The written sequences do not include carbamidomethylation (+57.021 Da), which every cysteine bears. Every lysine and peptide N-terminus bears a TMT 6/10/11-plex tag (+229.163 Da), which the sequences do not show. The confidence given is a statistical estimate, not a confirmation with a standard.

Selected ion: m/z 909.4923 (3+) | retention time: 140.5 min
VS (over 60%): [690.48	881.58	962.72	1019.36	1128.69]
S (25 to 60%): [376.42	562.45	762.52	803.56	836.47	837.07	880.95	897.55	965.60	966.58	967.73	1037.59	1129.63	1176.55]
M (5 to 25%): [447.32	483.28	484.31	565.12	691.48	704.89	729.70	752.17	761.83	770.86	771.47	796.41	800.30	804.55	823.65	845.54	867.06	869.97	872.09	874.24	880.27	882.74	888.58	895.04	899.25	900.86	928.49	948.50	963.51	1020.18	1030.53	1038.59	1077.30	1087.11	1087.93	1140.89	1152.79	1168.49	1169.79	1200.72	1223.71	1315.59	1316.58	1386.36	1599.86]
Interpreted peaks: 376.42 = y1 +K, 447.32 = y2 +A, 562.45 = y3 +D, 690.48 = y4 +Q, 803.56 = y5 +I, 966.58 = y6 +Y, 1037.59 = y7 +A, 800.30 = y12++, 881.58 = y13++ +Y, 1087.93 = y17++, 965.60 = b7, 1128.69 = b8 +Y, 729.70 = b11++ +PMT, 845.54 = b13++ +TM, 880.95 = b14++ +A, 962.72 = b15++ +Y, 1019.36 = b16++ +I, 1140.89 = b18++ +QD, 1176.55 = b19++ +A, 836.47 = b13-H2O++, 872.09 = b14-H2O++, 691.48 = y4 isotope, 804.55 = y5 isotope, 967.73 = y6 isotope, 1038.59 = y7 isotope, 1129.63 = b8 isotope
Ranked matches:
* LPLQANVYPMTTMAYIQDAK 99%
Mods: only the fixed ones
Elemental formula: C118[13C]8H202N26[15N]2O34S2
Share of listed intensity explained: 65%
Cleavages seen: 11 of 19
Source protein: Alpha-mannosidase 2 (MAN2A1, Q16706)
Protein positions: 910-929
Residues the ladder does not order: L1-L3, Q4-V7, P9-T11, T12-M13

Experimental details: Organism: Homo sapiens. Proteolysis was carried out with trypsin. Peptides were fragmented with CID and the spectra were recorded on Orbitrap Fusion Lumos. Fragments were measured at unit resolution, so match them within 0.5 m/z.